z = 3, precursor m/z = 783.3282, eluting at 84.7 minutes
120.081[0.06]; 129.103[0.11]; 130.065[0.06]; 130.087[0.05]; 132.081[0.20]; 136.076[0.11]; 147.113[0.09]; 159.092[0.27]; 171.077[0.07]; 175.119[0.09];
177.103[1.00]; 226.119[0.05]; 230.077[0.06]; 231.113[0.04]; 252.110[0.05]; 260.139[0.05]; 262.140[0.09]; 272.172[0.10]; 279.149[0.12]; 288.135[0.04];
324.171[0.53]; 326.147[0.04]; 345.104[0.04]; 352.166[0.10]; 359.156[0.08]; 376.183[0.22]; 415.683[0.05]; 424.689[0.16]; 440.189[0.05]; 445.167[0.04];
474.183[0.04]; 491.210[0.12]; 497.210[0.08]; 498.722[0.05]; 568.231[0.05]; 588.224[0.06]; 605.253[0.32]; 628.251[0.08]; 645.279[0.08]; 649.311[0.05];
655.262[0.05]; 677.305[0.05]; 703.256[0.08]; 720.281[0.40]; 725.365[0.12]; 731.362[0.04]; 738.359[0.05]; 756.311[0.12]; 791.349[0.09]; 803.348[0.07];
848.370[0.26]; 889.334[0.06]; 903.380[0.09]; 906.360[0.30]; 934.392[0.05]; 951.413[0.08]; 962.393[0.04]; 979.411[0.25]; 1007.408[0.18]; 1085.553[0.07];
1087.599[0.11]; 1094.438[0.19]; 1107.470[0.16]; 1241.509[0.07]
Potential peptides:
1. [Carbamidomethyl]-FFTSHNGMQFSTWDNDNDK, 70%
Precursor neutral mass: 2346.963 Da
Labelled peaks: [(120.08, "immonium F"), (129.10, "y1-H2O"), (130.09, "y1-NH3"), (147.11, "y1"), (159.09, "immonium W"), (177.10, "a1"), (230.08, "DN internal"), (252.11, "HN internal"), (260.14, "TW-CO internal"), (262.14, "y2"), (288.14, "TW internal"), (324.17, "a2"), (326.15, "TSH internal"), (345.10, "DND internal"), (352.17, "b2"), (359.16, "y3-NH3"), (376.18, "y3"), (415.68, "b7-H2O^2"), (424.69, "b7^2"), (440.19, "TSHN internal"), (445.17, "y7-NH3^2"), (474.18, "y4-NH3"), (491.21, "y4"), (588.22, "y5-NH3"), (605.25, "y5"), (649.31, "a5"), (677.31, "b5"), (703.26, "y6-NH3"), (720.28, "y6"), (791.35, "b6"), (848.37, "b7"), (889.33, "y7-NH3"), (906.36, "y7"), (951.41, "a8"), (962.39, "b8-NH3"), (979.41, "b8"), (1007.41, "y8"), (1094.44, "y9"), (1107.47, "b9"), (1241.51, "y10")]

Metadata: Species of origin: Homo sapiens. Sample conditions: material: nucleus pulposus; treatment: ex vivo explant culture with heavy arginine and lysine in hypoxia (1% oxygen); time: 7 days; medium: arginine- and lysine-free alpha-MEM with 10% dialysed FBS, Arg6 and Lys4. Proteins were cut into peptides with trypsin. Instrument = Orbitrap Fusion Lumos; fragmentation = HCD.